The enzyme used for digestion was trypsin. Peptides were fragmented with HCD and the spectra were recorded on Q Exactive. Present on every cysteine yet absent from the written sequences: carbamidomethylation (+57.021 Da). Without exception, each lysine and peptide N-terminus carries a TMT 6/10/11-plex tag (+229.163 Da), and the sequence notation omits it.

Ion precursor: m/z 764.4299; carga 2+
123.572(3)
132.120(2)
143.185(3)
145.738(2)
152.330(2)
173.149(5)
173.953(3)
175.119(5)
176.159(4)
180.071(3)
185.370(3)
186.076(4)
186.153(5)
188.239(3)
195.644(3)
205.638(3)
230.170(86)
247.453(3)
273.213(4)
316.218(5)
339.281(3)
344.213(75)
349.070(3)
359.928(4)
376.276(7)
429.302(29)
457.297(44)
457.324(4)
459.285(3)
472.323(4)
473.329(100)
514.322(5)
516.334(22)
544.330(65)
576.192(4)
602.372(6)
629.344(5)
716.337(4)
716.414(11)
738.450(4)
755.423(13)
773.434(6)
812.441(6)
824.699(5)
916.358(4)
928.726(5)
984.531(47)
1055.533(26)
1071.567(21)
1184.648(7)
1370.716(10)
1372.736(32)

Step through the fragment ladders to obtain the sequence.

From precursor m/z 764.4299 and charge 2+, the neutral mass comes to 1526.845 Da.

The y-ion series, read from the C-terminus, with a start of 19.018 (water plus a proton):
y1 376.276: +357.258 = K(+229.16)
y2 473.329: +97.053 = P
y3 602.372: +129.043 = E
y? 716.414: +114.042 = tentatively N, or G + G
y? 773.434: +57.020 = G
y? 984.531: +211.097 = a gap that may be N + P (this step gives no order)
y? 1071.567: +87.036 = S
y? 1184.648: +113.081 = L/I
Taking the last y ion from MH+ leaves 343.20 = N with the terminal +229.16

Take a proton (1.007) as the start and read the b series from the N-terminus:
b1 344.213: +343.206 = N with the terminal +229.16
b2 457.297: +113.084 = L/I
b3 544.330: +87.033 = S
b5 755.423: +211.093 = a gap that may be N + P (this step gives no order)
b6 812.441: +57.018 = G
b? 1055.533: +243.092 = a gap that may be D + Q, or E + N, or G + W (this step gives no order)
End of the b ladder to MH+ - H2O: 454.31 = a gap that may be K(+229.16) + P (this step gives no order)

So far the sequence reads NLS[211.093]G[114.042]EPK, with masses in place of the unread parts. L is written for L/I.

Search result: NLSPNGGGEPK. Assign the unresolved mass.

- PN: calculated 211.096, observed 211.093
- GG: calculated 114.043, observed 114.042
The whole peptide comes to 1526.846 Da, against 1526.845 measured.

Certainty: 99%
Identified fragments:
- 230.170: intact tag
- 316.218: a(1)
- 344.213: b(1)
- 376.276: y(1)
- 429.302: a(2)
- 457.297: b(2)
- 473.329: y(2)
- 516.334: a(3)
- 544.330: b(3)
- 602.372: y(3)
- 716.414: y(5)
- 755.423: b(5)
- 773.434: y(6)
- 812.441: b(6)
- 984.531: y(8)
- 1055.533: b(9)
- 1071.567: y(9)
- 1184.648: y(10)